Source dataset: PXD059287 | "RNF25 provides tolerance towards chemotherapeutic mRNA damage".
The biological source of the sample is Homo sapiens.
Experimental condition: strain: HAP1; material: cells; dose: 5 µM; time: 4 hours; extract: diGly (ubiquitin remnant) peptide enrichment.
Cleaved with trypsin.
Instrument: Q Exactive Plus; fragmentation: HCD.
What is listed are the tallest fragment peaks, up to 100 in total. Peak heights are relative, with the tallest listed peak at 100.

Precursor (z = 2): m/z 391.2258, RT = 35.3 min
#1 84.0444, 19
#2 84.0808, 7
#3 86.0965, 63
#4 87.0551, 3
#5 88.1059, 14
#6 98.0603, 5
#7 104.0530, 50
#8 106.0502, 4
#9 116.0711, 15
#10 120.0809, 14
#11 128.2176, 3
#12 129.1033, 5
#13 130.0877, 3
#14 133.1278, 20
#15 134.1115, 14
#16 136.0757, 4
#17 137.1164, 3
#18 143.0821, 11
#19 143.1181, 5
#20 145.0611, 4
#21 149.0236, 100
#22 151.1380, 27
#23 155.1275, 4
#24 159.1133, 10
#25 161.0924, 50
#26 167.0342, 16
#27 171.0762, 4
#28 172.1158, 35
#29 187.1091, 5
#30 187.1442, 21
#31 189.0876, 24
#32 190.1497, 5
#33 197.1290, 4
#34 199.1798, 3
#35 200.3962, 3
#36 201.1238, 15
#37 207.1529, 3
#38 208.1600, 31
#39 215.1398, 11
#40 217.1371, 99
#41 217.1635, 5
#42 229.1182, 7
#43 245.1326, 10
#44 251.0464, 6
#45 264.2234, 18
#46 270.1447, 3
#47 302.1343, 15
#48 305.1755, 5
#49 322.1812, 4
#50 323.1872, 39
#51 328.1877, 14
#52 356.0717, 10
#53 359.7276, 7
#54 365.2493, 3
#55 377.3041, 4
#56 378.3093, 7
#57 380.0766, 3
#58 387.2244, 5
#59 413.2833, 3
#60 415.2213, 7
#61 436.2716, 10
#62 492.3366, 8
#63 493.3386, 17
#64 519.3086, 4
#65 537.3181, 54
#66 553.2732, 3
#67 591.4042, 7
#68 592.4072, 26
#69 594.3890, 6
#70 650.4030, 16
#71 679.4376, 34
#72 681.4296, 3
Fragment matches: imm L/I (86.10); imm M (104.05); y1-H2O (133.13); y1-NH3 (134.11); y1 (151.14); y2-H2O (190.15); y2 (208.16); a2 (217.14); b2 (245.13); y3-H2O (305.18); y3 (323.19); y4 (436.27); y5-H2O (519.31); y5 (537.32); y6 (650.40)
Interpretation: MITIDGK(+4.03)
Match probability: 0.99
Calculated monoisotopic mass: 780.4353 Da | Error: +2.2 ppm | Matched intensity: 41% | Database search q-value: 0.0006 | Residues the ladder does not order: none